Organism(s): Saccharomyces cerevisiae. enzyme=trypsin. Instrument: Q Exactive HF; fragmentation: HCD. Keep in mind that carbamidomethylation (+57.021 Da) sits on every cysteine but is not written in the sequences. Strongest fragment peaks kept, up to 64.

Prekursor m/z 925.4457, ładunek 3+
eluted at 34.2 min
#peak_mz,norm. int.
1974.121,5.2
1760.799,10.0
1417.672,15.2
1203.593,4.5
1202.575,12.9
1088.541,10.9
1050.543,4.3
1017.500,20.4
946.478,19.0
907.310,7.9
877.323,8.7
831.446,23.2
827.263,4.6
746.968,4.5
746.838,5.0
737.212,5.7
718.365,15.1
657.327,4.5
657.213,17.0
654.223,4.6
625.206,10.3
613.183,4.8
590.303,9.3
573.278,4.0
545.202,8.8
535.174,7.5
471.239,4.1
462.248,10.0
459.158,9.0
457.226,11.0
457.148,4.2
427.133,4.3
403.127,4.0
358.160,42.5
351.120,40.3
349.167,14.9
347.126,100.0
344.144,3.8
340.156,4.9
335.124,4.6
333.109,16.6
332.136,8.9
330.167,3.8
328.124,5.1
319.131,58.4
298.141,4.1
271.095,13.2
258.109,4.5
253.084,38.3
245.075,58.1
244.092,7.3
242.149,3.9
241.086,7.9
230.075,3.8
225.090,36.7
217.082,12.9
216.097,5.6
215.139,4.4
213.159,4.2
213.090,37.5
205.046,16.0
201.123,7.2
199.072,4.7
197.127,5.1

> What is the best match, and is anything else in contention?
DEIVLSGNSVEDVSQNAADLQQICR(me) (confidence 0.90)

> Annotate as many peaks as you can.
a2+ 217.082; b2+ 245.075; internal-AAD 258.109; a3+ 330.167; y2-NH3+ 332.136; b3-H2O+ 340.156; internal-VED 344.144; y2+ 349.167; b3+ 358.160; b4+ 457.226; y3+ 462.248; y4-NH3+ 573.278; y4+ 590.303; y11-NH3++ 657.327; y5+ 718.365; y6+ 831.446; y7+ 946.478; y8+ 1017.500; y9+ 1088.541; y10+ 1202.575; y12+ 1417.672; y15+ 1760.799

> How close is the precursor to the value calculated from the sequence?
With a calculated m/z of 925.4469, the error comes to -1.3 ppm.

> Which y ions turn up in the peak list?
y2, y3, y4, y5, y6, y7, y8, y9, y10, y12 and y15.

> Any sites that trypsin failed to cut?
Count: 0.

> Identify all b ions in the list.
b2, b3 and b4.